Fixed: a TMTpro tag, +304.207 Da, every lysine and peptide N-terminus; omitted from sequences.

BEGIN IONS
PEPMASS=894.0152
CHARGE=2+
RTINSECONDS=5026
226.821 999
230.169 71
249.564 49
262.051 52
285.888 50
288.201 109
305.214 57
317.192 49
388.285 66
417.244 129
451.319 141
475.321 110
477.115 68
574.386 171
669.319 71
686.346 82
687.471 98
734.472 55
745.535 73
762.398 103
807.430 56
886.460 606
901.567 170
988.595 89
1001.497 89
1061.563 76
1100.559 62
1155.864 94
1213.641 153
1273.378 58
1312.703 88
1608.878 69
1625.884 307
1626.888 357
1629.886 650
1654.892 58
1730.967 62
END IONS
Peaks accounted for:
y2: 288.20
intact tag: 305.21
y3: 417.24
b2: 475.32
b3: 574.39
y6-17: 669.32
y6: 686.35
b4: 687.47
y8: 886.46
b6: 901.57
b7: 988.60
y9: 1001.50
y10: 1100.56
y11: 1213.64
y12: 1312.70
Best match: GLVLVDSIGPDELR
Confidence: confident
PTMs: only the fixed ones | Molecular formula: C73[13C]7H136N18[15N]2O25 | Theoretical neutral mass: 1786.0161 Da | Precursor error: -0.1 ppm | Matched intensity: 37% | Bond coverage: 9 of 13 | Taxon: Bdellovibrio bacteriovorus | Measured neutral mass: 1786.016 Da | Residues whose order the peaks leave open: G1-L2, G9-D11, L13-R14

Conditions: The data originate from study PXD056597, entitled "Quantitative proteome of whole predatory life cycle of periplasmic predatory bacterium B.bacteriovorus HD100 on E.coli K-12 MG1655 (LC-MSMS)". The sample is from Bdellovibrio bacteriovorus HD100. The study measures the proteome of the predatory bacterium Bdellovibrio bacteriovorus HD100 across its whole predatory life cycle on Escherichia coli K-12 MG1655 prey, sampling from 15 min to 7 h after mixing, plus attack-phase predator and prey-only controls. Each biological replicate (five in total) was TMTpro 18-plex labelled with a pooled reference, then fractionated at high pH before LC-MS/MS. The sample: strain: HD100 and K-12 MG1655; material: cell pellet; genotype: wild type; medium: Ca/HEPES buffer. Proteolysis was carried out with trypsin. Source instrument: Orbitrap Fusion Lumos.